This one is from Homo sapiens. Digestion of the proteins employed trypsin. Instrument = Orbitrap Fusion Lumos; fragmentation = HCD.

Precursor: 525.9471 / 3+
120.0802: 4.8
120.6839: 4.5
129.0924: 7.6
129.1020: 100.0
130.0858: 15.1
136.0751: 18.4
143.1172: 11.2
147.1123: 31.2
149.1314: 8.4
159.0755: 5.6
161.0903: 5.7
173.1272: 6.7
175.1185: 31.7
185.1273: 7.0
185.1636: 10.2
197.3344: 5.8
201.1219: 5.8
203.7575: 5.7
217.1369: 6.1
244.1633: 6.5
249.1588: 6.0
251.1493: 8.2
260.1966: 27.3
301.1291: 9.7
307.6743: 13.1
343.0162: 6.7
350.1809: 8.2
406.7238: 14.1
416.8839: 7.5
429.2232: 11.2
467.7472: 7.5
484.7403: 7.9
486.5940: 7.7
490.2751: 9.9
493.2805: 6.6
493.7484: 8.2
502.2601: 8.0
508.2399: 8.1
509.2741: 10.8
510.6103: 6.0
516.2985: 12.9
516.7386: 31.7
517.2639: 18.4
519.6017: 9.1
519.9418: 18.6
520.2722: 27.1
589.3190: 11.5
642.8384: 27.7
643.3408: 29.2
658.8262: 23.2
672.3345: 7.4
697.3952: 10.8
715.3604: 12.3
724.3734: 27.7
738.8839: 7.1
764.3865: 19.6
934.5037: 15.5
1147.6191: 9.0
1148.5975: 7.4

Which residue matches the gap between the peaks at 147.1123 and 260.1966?
Taking the difference yields 113.0843, in agreement with leucine or isoleucine (L/I), residue mass 113.0841.

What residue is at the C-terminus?
Lysine, written K.

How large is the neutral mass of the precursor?
Neutral mass: 1574.819 Da; formula: (m/z − 1.00728) × 3.

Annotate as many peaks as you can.
147.1123 y1, 260.1966 y2, 764.3865 y6, 934.5037 y8, 467.7472 y8++, 1147.6191 y10, 642.8384 y11++, 724.3734 y12++, 429.2232 b3, 350.1809 b6++, 406.7238 b7++, 658.8262 b11++, 715.3604 b12++, 129.1020 y1-H2O, 130.0858 y1-NH3, 519.9418 p-H2O+++, 520.2722 p-NH3+++, 136.0751 imm. Y, 643.3408 y11++ M+1

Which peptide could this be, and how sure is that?
#1 KYHNVGLSKC(+57.02)EIK: 99%

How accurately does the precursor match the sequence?
Calculation gives m/z 525.9486, hence an error of -2.8 ppm.

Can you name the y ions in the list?
y1, y2, y6, y8, y10, y11 and y12.

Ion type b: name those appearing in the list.
b3, b6, b7, b11 and b12.